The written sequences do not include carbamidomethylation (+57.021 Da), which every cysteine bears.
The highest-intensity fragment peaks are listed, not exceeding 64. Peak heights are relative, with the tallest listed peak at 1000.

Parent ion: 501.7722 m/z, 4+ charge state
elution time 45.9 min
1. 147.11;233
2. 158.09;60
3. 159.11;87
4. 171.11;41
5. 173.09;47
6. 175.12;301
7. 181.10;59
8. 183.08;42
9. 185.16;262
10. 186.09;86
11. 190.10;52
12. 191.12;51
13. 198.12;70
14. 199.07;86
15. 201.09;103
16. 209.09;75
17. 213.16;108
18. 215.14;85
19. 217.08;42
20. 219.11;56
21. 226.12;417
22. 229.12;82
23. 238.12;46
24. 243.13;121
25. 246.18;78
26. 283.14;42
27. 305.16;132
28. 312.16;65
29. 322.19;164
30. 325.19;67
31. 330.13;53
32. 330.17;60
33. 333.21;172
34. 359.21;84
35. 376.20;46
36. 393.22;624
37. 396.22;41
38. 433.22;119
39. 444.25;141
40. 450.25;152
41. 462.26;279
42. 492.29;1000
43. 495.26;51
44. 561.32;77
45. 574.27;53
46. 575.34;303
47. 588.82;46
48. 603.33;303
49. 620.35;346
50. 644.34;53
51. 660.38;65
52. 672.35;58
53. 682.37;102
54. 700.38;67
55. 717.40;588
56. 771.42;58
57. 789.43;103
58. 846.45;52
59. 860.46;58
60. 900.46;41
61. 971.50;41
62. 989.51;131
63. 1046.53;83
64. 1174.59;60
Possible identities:
  REFKVEAEIGQPQVAFR - secure, 99%
Mods: none; Calculated mass: 2003.0589 Da; Error: +0.4 ppm; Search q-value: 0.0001; Order not shown by the fragments: R1-F3, I9-Q11
Explained peaks:
1. 147.11;233 "unknown"
2. 158.09;60 "y1-NH3"
3. 159.11;87 "unknown"
4. 171.11;41 "int. IG"
5. 173.09;47 "int. EA-CO"
6. 175.12;301 "y1"
7. 181.10;59 "unknown"
8. 183.08;42 "int. EA-H2O"
9. 185.16;262 "unknown"
10. 186.09;86 "int. GQ"
11. 190.10;52 "unknown"
12. 191.12;51 "int. AF-CO"
13. 198.12;70 "int. QP-CO"
14. 199.07;86 "unknown"
15. 201.09;103 "int. EA"
16. 209.09;75 "unknown"
17. 213.16;108 "unknown"
18. 215.14;85 "int. EI-CO"
19. 217.08;42 "unknown"
20. 219.11;56 "int. AF"
21. 226.12;417 "int. QP"
22. 229.12;82 "int. VE"
23. 238.12;46 "unknown"
24. 243.13;121 "int. EI"
25. 246.18;78 "unknown"
26. 283.14;42 "int. GQP"
27. 305.16;132 "y2-NH3"
28. 312.16;65 "unknown"
29. 322.19;164 "y2"
30. 325.19;67 "int. PQV"
31. 330.13;53 "int. EAE"
32. 330.17;60 "unknown"
33. 333.21;172 "unknown"
34. 359.21;84 "y6 2+"
35. 376.20;46 "y3-NH3"
36. 393.22;624 "y3"
37. 396.22;41 "int. IGQP"
38. 433.22;119 "b3"
39. 444.25;141 "unknown"
40. 450.25;152 "unknown"
41. 462.26;279 "unknown"
42. 492.29;1000 "y4"
43. 495.26;51 "b8 2+"
44. 561.32;77 "b4"
45. 574.27;53 "unknown"
46. 575.34;303 "unknown"
47. 588.82;46 "unknown"
48. 603.33;303 "y5-NH3"
49. 620.35;346 "y5"
50. 644.34;53 "b11 2+"
51. 660.38;65 "b5"
52. 672.35;58 "unknown"
53. 682.37;102 "unknown"
54. 700.38;67 "y6-NH3"
55. 717.40;588 "y6"
56. 771.42;58 "b6-H2O"
57. 789.43;103 "b6"
58. 846.45;52 "unknown"
59. 860.46;58 "b7"
60. 900.46;41 "unknown"
61. 971.50;41 "b8-H2O"
62. 989.51;131 "b8"
63. 1046.53;83 "unknown"
64. 1174.59;60 "unknown"

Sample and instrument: Sample details: organism: Helicobacter pylori. The digesting enzyme was trypsin.